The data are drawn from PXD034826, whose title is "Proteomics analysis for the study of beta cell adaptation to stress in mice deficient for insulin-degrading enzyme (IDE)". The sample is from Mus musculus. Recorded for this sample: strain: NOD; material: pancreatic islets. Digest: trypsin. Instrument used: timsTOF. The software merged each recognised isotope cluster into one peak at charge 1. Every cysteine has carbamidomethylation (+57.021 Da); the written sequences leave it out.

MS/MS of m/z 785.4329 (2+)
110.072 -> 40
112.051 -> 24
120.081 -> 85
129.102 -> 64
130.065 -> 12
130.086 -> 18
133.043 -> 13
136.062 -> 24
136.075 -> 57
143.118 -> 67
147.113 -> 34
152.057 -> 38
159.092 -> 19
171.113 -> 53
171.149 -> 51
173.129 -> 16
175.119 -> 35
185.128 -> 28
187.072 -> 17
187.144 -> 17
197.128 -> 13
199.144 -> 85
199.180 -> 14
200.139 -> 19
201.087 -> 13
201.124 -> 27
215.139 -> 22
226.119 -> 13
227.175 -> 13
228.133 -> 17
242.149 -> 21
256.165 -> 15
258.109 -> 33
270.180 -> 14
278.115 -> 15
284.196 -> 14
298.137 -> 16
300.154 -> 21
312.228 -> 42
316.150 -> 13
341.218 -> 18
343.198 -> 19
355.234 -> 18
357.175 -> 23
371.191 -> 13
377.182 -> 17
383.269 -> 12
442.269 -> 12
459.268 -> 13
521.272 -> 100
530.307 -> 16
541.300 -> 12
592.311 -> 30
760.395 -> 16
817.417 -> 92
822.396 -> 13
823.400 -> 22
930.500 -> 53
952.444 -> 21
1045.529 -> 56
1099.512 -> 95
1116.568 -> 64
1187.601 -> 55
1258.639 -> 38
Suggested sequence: VVLAAADLGTEAGVQR
Probability: 99%
Monoisotopic mass: 1568.8522 Da
Precursor error: -0.6 ppm
Explained intensity: 40%
Bonds covered: 11 of 15
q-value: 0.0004
Protein: Sepiapterin reductase (Spr, Q64105)
Protein's organism: Mus musculus
Neutral mass: 1568.851 Da
Peaks accounted for: 175.119 (y1) | 459.268 (y4) | 530.307 (y5) | 760.395 (y7) | 817.417 (y8) | 930.500 (y9) | 1045.529 (y10) | 1116.568 (y11) | 1187.601 (y12) | 1258.639 (y13) | 199.144 (b2) | 312.228 (b3) | 383.269 (b4) | 171.149 (a2) | 228.133 (internal AGV) | 256.165 (internal LAA) | 258.109 (internal AAD) | 284.196 (internal VLA) | 300.154 (internal ADL) | 355.234 (internal VLAA) | 357.175 (internal ADLG) | 371.191 (internal AADL)